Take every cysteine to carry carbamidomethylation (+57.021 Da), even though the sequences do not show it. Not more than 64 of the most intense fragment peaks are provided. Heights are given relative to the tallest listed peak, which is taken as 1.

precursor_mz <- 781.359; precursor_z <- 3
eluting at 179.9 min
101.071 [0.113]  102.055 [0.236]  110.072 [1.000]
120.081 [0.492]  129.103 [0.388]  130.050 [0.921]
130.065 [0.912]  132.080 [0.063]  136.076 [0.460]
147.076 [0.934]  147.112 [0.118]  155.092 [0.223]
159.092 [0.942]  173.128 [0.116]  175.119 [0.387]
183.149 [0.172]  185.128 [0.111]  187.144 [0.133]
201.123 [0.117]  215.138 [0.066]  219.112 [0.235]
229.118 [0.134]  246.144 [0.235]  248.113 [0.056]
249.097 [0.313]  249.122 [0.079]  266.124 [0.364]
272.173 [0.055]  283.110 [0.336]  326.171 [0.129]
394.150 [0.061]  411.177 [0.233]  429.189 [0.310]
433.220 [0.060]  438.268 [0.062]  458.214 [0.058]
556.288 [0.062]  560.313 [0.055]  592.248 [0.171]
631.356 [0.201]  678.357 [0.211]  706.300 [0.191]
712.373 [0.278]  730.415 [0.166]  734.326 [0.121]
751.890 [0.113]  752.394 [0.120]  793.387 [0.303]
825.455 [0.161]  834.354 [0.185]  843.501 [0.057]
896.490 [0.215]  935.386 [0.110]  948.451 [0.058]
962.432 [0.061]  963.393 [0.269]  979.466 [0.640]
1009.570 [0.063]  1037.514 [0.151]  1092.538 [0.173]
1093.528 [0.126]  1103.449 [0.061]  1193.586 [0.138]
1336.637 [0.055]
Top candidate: HQYYNQEWTLWDRFEVQ (prob. 0.99)
PTMs: none
Calculated monoisotopic mass: 2341.0552 Da
Intensity explained: 62%
Bond coverage: 13 of 16
Protein match: Ubiquitin-like modifier-activating enzyme 1 (UBA1, P22314)
Position in protein: 945-961
Taxon: Homo sapiens
Measured neutral mass: 2341.055 Da
Order taken from the database: H1-Q2, R13-E15
Matched peaks:
101.071 [0.113][immonium Q]  102.055 [0.236][immonium E]  110.072 [1.000][immonium H]
120.081 [0.492][immonium F]  129.103 [0.388][?]  130.050 [0.921][y1-NH3]
130.065 [0.912][?]  132.080 [0.063][?]  136.076 [0.460][immonium Y]
147.076 [0.934][y1]  147.112 [0.118][?]  155.092 [0.223][?]
159.092 [0.942][immonium W]  173.128 [0.116][?]  175.119 [0.387][?]
183.149 [0.172][?]  185.128 [0.111][?]  187.144 [0.133][internal TL-CO]
201.123 [0.117][?]  215.138 [0.066][internal TL]  219.112 [0.235][?]
229.118 [0.134][y2-NH3]  246.144 [0.235][y2]  248.113 [0.056][b2-H2O]
249.097 [0.313][b2-NH3]  249.122 [0.079][?]  266.124 [0.364][b2]
272.173 [0.055][?]  283.110 [0.336][?]  326.171 [0.129][?]
394.150 [0.061][?]  411.177 [0.233][b3-H2O]  429.189 [0.310][b3]
433.220 [0.060][internal RFE]  438.268 [0.062][?]  458.214 [0.058][internal WDR]
556.288 [0.062][?]  560.313 [0.055][?]  592.248 [0.171][b4]
631.356 [0.201][?]  678.357 [0.211][y5]  706.300 [0.191][b5]
712.373 [0.278][?]  730.415 [0.166][?]  734.326 [0.121][?]
751.890 [0.113][?]  752.394 [0.120][?]  793.387 [0.303][y6]
825.455 [0.161][?]  834.354 [0.185][b6]  843.501 [0.057][?]
896.490 [0.215][?]  935.386 [0.110][?]  948.451 [0.058][y14-H2O^2]
962.432 [0.061][y7-NH3]  963.393 [0.269][b7]  979.466 [0.640][y7]
1009.570 [0.063][?]  1037.514 [0.151][?]  1092.538 [0.173][y8]
1093.528 [0.126][?]  1103.449 [0.061][?]  1193.586 [0.138][y9]
1336.637 [0.055][?]

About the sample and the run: Taxon: Homo sapiens. Acquired with HCD fragmentation.